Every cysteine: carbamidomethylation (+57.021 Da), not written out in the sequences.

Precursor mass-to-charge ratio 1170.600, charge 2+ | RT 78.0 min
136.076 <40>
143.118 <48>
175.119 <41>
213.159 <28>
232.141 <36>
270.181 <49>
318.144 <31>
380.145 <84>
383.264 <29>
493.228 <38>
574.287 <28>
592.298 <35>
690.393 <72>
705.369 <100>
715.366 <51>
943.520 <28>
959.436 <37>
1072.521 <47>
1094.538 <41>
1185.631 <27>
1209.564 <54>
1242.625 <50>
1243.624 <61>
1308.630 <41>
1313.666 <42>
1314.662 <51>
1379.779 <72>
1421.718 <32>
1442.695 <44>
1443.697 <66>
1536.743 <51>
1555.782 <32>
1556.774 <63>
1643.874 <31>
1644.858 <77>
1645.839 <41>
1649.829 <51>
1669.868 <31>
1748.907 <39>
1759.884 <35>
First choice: TYDLVVLDLVDNFQPNYVGR
Assignment confidence: 99%
Modified residues: none
Theoretical neutral mass: 2339.1798 Da
Backbone bonds with an ion: 12 of 19
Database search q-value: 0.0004
Observed mass: 2339.185 Da
Residues whose order the peaks leave open: T1-D3, N12-Q14, P15-V18
What each peak is:
136.076 <40> (imm Y)
143.118 <48> (n/a)
175.119 <41> (y1+)
213.159 <28> (n/a)
232.141 <36> (y2+)
270.181 <49> (n/a)
318.144 <31> (n/a)
380.145 <84> (b3+)
383.264 <29> (n/a)
493.228 <38> (b4+)
574.287 <28> (b5-H2O+)
592.298 <35> (b5+)
690.393 <72> (n/a)
705.369 <100> (y6+)
715.366 <51> (n/a)
943.520 <28> (n/a)
959.436 <37> (n/a)
1072.521 <47> (n/a)
1094.538 <41> (y9+)
1185.631 <27> (n/a)
1209.564 <54> (y10+)
1242.625 <50> (n/a)
1243.624 <61> (n/a)
1308.630 <41> (y11+)
1313.666 <42> (n/a)
1314.662 <51> (n/a)
1379.779 <72> (n/a)
1421.718 <32> (y12+)
1442.695 <44> (n/a)
1443.697 <66> (n/a)
1536.743 <51> (y13+)
1555.782 <32> (n/a)
1556.774 <63> (n/a)
1643.874 <31> (n/a)
1644.858 <77> (n/a)
1645.839 <41> (n/a)
1649.829 <51> (y14+)
1669.868 <31> (n/a)
1748.907 <39> (y15+)
1759.884 <35> (n/a)

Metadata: Sample conditions: organism: Metallosphaera javensis and Candidatus Micrarchaeota ARM-1; material: whole cells; treatment: co-culture with symbiont ARM-1. Enzymatic digestion was performed using trypsin. Mass spectrometer: Orbitrap Exploris 480. Fragmentation method: HCD.